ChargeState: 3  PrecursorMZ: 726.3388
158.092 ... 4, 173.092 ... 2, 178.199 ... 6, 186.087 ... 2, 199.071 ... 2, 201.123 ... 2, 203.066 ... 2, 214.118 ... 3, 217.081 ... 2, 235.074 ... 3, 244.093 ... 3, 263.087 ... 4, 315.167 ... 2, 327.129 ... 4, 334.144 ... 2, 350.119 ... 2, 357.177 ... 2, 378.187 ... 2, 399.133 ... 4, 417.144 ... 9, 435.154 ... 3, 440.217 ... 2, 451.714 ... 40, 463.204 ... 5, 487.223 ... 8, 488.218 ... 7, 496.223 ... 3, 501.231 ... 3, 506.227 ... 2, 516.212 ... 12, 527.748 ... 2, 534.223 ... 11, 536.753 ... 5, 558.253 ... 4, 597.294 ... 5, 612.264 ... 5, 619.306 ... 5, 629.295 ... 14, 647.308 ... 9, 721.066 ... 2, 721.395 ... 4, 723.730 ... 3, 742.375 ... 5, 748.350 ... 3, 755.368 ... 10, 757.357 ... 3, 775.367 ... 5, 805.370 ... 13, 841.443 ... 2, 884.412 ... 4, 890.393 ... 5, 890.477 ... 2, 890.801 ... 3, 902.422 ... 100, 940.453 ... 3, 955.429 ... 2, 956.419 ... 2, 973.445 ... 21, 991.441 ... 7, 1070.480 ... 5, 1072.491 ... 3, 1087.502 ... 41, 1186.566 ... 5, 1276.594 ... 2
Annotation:
mz,ion
158.092,int. NA-28
173.092,a2
186.087,int. NA
199.071,int. DT-18
201.123,int. TV
203.066,int. SD
214.118,int. VN
217.081,int. DT
235.074,int. SM[+15.9949]
244.093,int. QD
263.087,y2
315.167,int. TVN
334.144,int. SM[+15.9949]V
350.119,y3
357.177,int. IQD
417.144,b4-18
435.154,b4
451.714,y8(2+)
463.204,y4
506.227,a5
516.212,b5-18
534.223,b5
619.306,y5
629.295,b6-18
647.308,b6
748.350,y6
757.357,b7-18
775.367,b7
805.370,y7
884.412,y8-18
890.393,b8
902.422,y8
991.441,b9
1070.480,y10-17
1072.491,b10-18
1087.502,y10
1186.566,y11
First choice: EASM[+15.9949]VIQDTVNAPGERISDE
Confidence: high, 98%
Elemental formula: C88H145N25O37S | Theoretical neutral mass: 2175.9954 Da | Precursor error: -0.4 ppm | Cleavages seen: 14 of 19 | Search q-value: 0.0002 | Organism: Physcomitrium patens

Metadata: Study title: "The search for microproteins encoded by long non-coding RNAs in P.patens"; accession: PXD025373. Source species: Physcomitrium patens. Peptidomic mass spectrometry of the moss Physcomitrella patens was used to validate translation of small open reading frames predicted in long non-coding RNAs. Sample conditions: material: gametophore; extract: endogenous peptides. Protease: none. Instrument and fragmentation method: Q Exactive HF, HCD.